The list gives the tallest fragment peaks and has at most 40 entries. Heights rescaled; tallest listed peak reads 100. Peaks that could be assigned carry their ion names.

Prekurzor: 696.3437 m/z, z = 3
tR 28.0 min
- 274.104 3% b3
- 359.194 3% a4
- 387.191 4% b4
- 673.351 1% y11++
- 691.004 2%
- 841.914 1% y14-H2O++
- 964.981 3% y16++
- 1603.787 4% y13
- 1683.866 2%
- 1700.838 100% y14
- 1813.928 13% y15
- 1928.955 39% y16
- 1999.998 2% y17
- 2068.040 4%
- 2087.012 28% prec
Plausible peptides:
  SADLPEELRLN[Deamidated]EQETVDK (tentative, 40%)
  SADLPEELRLNEQ[Deamidated]ETVDK (tentative, 40%)
The site of the modification is ambiguous.

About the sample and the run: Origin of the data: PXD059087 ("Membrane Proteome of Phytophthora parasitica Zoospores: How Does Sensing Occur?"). The sample is from Phytophthora nicotianae. Experimental condition: material: zoospore flagella membrane fraction; time: zoospore stage; medium: V8 liquid medium, then 2% water agar for 7 days, zoospores released in water; extract: membrane-enriched (Mem-PER), SDS-PAGE gel band in-gel tryptic digest. Proteolytic enzyme: trypsin. Which instrument? timsTOF Pro.